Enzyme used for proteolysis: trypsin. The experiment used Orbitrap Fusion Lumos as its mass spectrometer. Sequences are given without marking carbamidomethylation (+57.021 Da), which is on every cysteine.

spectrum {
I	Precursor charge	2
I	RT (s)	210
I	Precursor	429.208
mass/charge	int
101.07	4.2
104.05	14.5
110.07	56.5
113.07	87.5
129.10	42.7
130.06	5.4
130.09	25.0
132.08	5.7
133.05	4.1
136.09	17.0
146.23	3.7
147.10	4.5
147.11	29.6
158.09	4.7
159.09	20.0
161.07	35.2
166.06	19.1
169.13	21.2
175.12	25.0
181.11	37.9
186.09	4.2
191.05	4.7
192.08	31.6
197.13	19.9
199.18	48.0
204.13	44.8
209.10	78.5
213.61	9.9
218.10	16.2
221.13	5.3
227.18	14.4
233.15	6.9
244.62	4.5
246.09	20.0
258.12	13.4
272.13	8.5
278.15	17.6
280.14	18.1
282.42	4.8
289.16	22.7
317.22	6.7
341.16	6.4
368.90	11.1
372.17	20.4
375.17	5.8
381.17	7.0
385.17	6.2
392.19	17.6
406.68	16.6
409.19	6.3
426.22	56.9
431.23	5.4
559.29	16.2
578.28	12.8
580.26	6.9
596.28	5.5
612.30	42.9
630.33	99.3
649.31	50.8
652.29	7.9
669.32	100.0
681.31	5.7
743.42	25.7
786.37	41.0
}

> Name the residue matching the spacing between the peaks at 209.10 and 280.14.
A gap of 71.04 fits alanine (A), residue mass 71.04.

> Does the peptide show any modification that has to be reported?
No, none.

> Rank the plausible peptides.
AHAWNMK
Conf.: 0.99
Other contenders: none close

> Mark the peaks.
104.05: imm. M
110.07: imm. H
129.10: y1-H2O
130.09: y1-NH3
147.11: y1
159.09: imm. W
181.11: a2
209.10: b2
278.15: y2
280.14: b3
372.17: internal-AWN
375.17: y3-NH3
385.17: y6-NH3 2+
392.19: y3
578.28: y4
580.26: b5
649.31: y5
786.37: y6

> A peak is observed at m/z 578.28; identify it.
The peak at m/z 578.28 comes from y4, that is, the last 4 residues (WNMK), charge 1+.

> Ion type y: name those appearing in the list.
y1, y2, y3, y4, y5 and y6.